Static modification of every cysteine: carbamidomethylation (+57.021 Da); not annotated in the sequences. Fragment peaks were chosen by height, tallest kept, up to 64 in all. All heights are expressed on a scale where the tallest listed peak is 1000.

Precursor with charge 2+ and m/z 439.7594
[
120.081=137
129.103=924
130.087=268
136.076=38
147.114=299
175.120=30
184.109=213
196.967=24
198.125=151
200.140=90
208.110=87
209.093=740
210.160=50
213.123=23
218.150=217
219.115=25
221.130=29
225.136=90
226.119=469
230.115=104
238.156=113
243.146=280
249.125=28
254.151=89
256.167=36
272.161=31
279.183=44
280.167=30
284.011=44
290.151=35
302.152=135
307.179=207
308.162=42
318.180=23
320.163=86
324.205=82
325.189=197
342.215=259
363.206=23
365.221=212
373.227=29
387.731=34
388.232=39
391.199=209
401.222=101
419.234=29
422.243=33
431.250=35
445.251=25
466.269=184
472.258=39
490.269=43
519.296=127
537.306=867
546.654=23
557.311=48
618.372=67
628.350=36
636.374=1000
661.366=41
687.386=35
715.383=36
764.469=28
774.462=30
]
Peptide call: NKVATFAK
Confidence in the match: very high
Mods: none
Matched intensity: 73%
From protein: NMDA receptor synaptonuclear signaling and neuronal migration factor (NSMF, Q6X4W1)
Species: Homo sapiens
Residues the ladder does not order: none
Fragment ions: {"147.114": "y1+", "218.150": "y2+", "365.221": "y3+", "466.269": "y4+", "537.306": "y5+", "636.374": "y6+", "764.469": "y7+", "243.146": "b2+", "342.215": "b3+", "661.366": "b6+", "129.103": "y1-H2O+", "130.087": "y1-NH3+", "200.140": "y2-H2O+", "519.296": "y5-H2O+", "225.136": "b2-H2O+", "226.119": "b2-NH3+", "324.205": "b3-H2O+", "325.189": "b3-NH3+", "198.125": "b4-H2O++", "715.383": "b7-NH3+", "431.250": "precursor-NH3++", "219.115": "int. FA", "221.130": "int. TF-CO", "249.125": "int. TF", "254.151": "int. VAT-H2O", "272.161": "int. VAT", "302.152": "int. ATF-H2O", "320.163": "int. ATF", "391.199": "int. ATFA", "419.234": "int. VATF", "120.081": "imm F"}

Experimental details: organism=Homo sapiens. The proteins had been digested by trypsin. The technique used to fragment the peptides was HCD.